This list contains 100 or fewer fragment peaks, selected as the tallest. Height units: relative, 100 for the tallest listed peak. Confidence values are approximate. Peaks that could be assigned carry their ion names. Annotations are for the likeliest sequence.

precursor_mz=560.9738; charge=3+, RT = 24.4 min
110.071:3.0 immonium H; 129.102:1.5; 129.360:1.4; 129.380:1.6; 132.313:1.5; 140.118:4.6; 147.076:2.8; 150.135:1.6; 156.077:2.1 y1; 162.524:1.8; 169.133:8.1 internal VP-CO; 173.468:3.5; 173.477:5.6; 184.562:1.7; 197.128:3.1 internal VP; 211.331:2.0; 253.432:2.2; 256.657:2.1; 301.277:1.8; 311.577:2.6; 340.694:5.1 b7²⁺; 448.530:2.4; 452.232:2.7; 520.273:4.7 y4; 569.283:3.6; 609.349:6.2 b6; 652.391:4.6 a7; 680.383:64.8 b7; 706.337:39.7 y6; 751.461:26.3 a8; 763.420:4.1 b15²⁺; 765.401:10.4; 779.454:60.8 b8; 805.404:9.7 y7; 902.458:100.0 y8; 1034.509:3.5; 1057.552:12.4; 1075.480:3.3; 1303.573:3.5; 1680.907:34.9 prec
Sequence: RPGQGIAVPVGEAHRH
Reliability: fairly high, 90%
Modified residues: none; Formula: C72H117N27O20; Explained intensity: 82%; Protein match: Solute carrier family 38 member 10 (SLC38A10, Q9HBR0); Position in protein: 482-497; Taxon: Homo sapiens; Observed mass: 1679.900 Da; Residues whose order the peaks leave open: R1-I6, G11-E12, A13-R15

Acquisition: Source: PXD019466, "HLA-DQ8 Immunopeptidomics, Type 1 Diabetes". The specimen is from Homo sapiens. Conditions of this sample: material: B lymphoblastoid cells (EBV-transformed), HLA-DQ8 immunopurified peptides; extract: anti-HLA-DQ immunoaffinity, acid elution. No protease was used to prepare these peptides. The instrument was Orbitrap Fusion.